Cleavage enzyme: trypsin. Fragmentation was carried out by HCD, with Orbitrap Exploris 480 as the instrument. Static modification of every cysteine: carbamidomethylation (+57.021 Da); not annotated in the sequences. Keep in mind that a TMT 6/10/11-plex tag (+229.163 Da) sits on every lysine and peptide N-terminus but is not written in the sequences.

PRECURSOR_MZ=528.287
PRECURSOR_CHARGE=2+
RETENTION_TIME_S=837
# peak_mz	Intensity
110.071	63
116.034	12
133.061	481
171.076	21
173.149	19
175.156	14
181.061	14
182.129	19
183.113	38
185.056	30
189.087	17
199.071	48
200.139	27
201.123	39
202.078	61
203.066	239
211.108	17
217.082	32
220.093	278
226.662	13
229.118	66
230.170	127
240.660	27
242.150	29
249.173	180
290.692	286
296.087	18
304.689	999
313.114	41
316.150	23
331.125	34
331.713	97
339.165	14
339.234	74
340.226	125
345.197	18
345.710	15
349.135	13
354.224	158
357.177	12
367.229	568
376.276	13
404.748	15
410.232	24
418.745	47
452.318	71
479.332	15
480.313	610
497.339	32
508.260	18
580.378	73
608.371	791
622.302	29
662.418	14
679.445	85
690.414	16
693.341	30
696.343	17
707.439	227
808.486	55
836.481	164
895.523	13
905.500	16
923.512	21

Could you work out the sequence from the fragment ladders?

The precursor at m/z 528.287 with charge 2+ has a neutral mass of 1054.559 Da.

Reading from the C-terminal end, the y series starts at water plus a proton (19.018):
y1 133.061: +114.043 = N
y2 220.093: +87.032 = S
y3 349.135: +129.042 = E
Mass difference, last y ion to MH+: 706.43 = a gap that this step does not resolve

b series, read from the N-terminus, beginning at a proton (1.007):
b1 367.229: +366.222 = H with the terminal +229.16
b2 480.313: +113.084 = L/I
b3 608.371: +128.058 = Q
b4 707.439: +99.068 = V
b5 836.481: +129.042 = E
b6 923.512: +87.031 = S
Interval from the last b ion to the full peptide (MH+ less H2O): 114.04 = N

Peptide matched to the spectrum: HIQVESN, computed mass 1054.561 Da. Caveat: nothing in these steps tells L from I.

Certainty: 99%
What each peak is: 110.07: imm. H, 116.03: y1-NH3, 133.06: y1, 189.09: internal ES-CO, 199.07: internal ES-H2O, 201.12: internal VE-CO, 203.07: y2-NH3, 211.11: internal VE-H2O, 217.08: internal ES, 220.09: y2, 229.12: internal VE, 230.17: tag ion, 242.15: internal IQ, 316.15: internal VES, 331.13: y3-H2O, 339.17: internal QVE-H2O, 339.23: a1, 345.71: b4-NH3++, 349.14: y3, 354.22: b4++, 357.18: internal QVE, 367.23: b1, 410.23: b5-NH3++, 418.75: b5++, 452.32: a2, 480.31: b2, 580.38: a3, 608.37: b3, 679.45: a4, 690.41: b4-NH3, 707.44: b4, 808.49: a5, 836.48: b5, 895.52: a6, 905.50: b6-H2O, 923.51: b6